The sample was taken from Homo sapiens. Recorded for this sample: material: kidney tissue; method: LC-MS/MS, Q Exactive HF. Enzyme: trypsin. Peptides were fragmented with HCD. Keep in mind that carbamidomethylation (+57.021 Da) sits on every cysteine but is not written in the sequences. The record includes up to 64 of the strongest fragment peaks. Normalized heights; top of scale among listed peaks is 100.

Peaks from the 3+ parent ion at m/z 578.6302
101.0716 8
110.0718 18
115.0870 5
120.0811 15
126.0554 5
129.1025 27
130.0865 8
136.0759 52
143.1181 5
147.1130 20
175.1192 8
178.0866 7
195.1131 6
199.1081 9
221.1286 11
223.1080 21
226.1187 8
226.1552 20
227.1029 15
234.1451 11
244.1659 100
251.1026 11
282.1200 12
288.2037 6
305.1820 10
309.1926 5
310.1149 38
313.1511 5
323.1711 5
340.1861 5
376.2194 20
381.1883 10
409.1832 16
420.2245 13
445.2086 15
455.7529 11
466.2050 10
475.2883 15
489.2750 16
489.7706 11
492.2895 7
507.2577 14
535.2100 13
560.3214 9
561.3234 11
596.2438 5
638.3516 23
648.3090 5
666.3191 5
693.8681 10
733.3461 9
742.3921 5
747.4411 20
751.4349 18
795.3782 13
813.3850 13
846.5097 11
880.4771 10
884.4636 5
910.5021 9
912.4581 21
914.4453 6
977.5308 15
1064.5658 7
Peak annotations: y1 +K 147.1130, y2 +S 234.1451, y3 +A 305.1820, y4 +A 376.2194, y5 +V 475.2883, y6 +Y 638.3516, y7 +L 751.4349, y8 +E 880.4771, y9 +P 977.5308, y10 +S 1064.5658, y13(2+) +PPQ 693.8681, y14(2+) +P 742.3921, b2 +YS 251.1026, b4 +PP 445.2086, y1-18 129.1025, y1-17 130.0865, a2 223.1080, internal PQS 313.1511, internal PPQ 323.1711, internal PEL 340.1861, internal PPPQ 420.2245, internal PPPQS 507.2577, Imm-Q 101.0716, Imm-Y 136.0759
Putative peptide: YSPPPQSPELYVAASK - 0.99
Intensity explained: 40%
Bonds covered: 13 of 15
Stretches of unproven order: Y1-S2, P5-Q6